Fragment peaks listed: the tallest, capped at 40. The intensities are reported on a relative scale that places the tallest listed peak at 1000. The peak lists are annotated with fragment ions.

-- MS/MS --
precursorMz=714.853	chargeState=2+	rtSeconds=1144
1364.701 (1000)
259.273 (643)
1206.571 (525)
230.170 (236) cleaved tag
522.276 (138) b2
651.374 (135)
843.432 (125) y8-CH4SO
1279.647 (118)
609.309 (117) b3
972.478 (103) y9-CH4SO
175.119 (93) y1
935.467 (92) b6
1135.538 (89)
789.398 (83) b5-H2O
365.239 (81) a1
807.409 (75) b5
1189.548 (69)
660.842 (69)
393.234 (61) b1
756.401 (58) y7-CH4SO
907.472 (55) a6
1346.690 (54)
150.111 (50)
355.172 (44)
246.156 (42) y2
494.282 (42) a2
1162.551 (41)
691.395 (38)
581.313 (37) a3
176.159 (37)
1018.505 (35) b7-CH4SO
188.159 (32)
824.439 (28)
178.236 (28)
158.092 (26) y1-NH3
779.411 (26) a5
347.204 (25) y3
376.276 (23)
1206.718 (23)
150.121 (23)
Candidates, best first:
1. [TMT6plex]-YESPTQM[Oxidation]TAR [99%]
PTMs: a TMT 6/10/11-plex tag on the N-terminus and oxidation on M7
Monoisotopic mass: 1427.6918 Da
Matched intensity: 34%
Bonds covered: 8 of 9
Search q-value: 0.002
Protein match: Biotin biosynthesis cytochrome P450 (bioI, P53554)
Location: 278-287
Organism: Bacillus subtilis
Measured neutral mass: 1427.691 Da
Order not fixed by the main ion series: P4-T5

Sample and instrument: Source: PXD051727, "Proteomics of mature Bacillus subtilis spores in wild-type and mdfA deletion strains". organism=Bacillus subtilis PY79. Recorded for this sample: strain: PY79; material: mature spores; extract: high pH reversed-phase peptide fraction; fraction: 2. The protease here was trypsin. The experiment used Orbitrap Fusion as its mass spectrometer.